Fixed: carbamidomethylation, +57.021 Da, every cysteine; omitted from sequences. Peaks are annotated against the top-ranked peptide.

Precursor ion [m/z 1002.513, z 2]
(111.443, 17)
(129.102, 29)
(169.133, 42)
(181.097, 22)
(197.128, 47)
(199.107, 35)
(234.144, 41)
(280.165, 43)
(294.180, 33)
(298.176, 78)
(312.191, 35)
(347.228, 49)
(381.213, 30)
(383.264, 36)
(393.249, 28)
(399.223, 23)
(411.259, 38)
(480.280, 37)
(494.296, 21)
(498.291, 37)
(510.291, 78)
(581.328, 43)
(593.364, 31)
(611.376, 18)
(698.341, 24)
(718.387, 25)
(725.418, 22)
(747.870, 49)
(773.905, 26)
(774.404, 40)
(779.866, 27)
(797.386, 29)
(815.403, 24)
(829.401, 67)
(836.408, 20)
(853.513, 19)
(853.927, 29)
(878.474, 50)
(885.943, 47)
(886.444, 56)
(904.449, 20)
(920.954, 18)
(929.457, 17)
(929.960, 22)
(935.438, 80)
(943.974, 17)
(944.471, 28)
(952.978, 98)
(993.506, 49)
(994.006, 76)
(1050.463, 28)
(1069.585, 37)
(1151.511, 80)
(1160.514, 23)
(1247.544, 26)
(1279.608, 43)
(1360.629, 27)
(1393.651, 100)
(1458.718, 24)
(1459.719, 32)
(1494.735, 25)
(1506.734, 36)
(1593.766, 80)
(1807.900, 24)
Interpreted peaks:
y2 +SK	234.144
y3 +L	347.228
y4 +Y	510.291
y5 +A	581.328
y6 +H	718.387
y8 +GC	935.438
y9 +D	1050.463
y10 +T	1151.511
y11 +K	1279.608
y12 +N	1393.651
y13 +I	1506.734
y14 +S	1593.766
y14++	797.386
y15++ +I	853.927
y16 +T	1807.900
y16++	904.449
y17++ +P	952.978
b2 +VP	197.128
b3 +T	298.176
b4 +I	411.259
b5 +S	498.291
b6 +I	611.376
b7 +N	725.418
b8 +K	853.513
b10 +TD	1069.585
b14	1494.735
b14++	747.870
b15++ +Y	829.401
b16++ +L	885.943
b17++ +S	929.457
y1-H2O	129.102
y17-H2O++	943.974
y17-NH3++	944.471
b3-H2O	280.165
b4-H2O	393.249
b5-H2O	480.280
b6-H2O	593.364
b17-NH3++	920.954
a2	169.133
a4	383.264
p-H2O++	993.506
p-NH3++	994.006
PT-H2O internal	181.097
PT internal	199.107
PTI-H2O internal	294.180
PTI internal	312.191
PTIS internal	399.223
b16++ 13C	886.444
b17++ 13C	929.960
Peptide: VPTISINKTDGCHAYLSK - confident
PTMs: only the fixed ones; Elemental formula: C87H142N24O28S; Theoretical neutral mass: 2003.0146 Da; Share of listed intensity explained: 83%; Bonds covered: 16 of 17; Protein match: Adenylyl cyclase-associated protein 1 (CAP1, Q01518); Protein positions: 405-422; Organism: Homo sapiens; Stretches of unproven order: G11-C12

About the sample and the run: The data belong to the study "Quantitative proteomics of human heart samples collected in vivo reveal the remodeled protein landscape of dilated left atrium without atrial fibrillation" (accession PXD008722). Sample source (organism): Homo sapiens. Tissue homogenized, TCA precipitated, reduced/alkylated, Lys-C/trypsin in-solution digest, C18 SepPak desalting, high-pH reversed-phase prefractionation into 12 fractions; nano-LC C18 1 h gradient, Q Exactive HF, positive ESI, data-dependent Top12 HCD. Sample details: material: right atrium biopsy; clinical group: mitral valve regurgitation; fraction: 12. Proteins were digested with trypsin. Spectra were acquired by HCD fragmentation.